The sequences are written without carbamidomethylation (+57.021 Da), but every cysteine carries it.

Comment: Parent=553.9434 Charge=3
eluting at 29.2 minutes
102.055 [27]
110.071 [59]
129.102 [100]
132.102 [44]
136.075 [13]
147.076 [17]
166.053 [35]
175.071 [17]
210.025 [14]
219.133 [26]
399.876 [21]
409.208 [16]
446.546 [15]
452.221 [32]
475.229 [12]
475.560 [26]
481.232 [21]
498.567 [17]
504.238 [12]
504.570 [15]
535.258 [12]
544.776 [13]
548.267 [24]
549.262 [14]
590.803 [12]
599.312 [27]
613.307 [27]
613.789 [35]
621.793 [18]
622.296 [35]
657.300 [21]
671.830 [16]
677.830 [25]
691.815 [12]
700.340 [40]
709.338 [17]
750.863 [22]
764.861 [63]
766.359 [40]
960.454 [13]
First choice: KNAMRATVESHESSL
Confidence: secure
Monoisotopic mass: 1658.8046 Da; Intensity explained: 39%; Cleavages seen: 7 of 14; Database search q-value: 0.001; Source protein: [Pyruvate dehydrogenase (acetyl-transferring)] kinase isozyme 2, mitochondrial (PDK2, Q15119); Taxon: Homo sapiens; Neutral mass: 1658.808 Da; Residues the ladder does not order: A3-S10
Matched peaks: imm E = 102.055, imm H = 110.071, y1 = 132.102, y2 = 219.133, b10 2+ = 544.776, precursor-NH3 3+ = 548.267, b11 2+ = 613.307, b12 2+ = 677.830, y13-H2O 2+ = 700.340, y13 2+ = 709.338, b14 2+ = 764.861, y14 2+ = 766.359

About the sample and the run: In terms of species, the sample is from Homo sapiens. The proteins had been digested by chymotrypsin. These are HCD spectra acquired on Q Exactive Plus.